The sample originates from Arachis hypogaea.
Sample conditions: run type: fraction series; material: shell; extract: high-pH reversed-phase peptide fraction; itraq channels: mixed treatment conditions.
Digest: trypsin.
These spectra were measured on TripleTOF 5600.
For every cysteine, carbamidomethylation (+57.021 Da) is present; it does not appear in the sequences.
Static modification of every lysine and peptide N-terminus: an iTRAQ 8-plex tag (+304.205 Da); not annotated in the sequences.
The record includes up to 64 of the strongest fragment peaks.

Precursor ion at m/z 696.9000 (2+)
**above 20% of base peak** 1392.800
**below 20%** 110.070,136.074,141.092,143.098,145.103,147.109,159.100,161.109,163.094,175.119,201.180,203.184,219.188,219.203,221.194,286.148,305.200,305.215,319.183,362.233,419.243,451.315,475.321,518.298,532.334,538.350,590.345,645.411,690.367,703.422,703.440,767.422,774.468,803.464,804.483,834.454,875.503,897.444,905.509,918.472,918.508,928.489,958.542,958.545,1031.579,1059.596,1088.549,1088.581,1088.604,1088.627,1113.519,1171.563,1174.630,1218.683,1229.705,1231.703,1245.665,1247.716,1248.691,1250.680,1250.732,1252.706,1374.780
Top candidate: GLDLATTLER
Confidence: tentative
Competing matches: GIDLATTLER, tentative
These differ only by I and L, which have the same mass.
Neutral mass: 1391.785 Da
Fragment annotation under the best match:
175.119 → y(1)+
286.148 → y(2)-H2O+
305.215 → cleaved tag
362.233 → b(1)+
475.321 → b(2)+
518.298 → y(4)+
590.345 → b(3)+
690.367 → y(6)+
703.422 → b(4)+
774.468 → b(5)+
803.464 → y(7)+
875.503 → b(6)+
918.472 → y(8)+
958.545 → b(7)-H2O+
1031.579 → y(9)+
1218.683 → b(9)+
1392.800 → prec+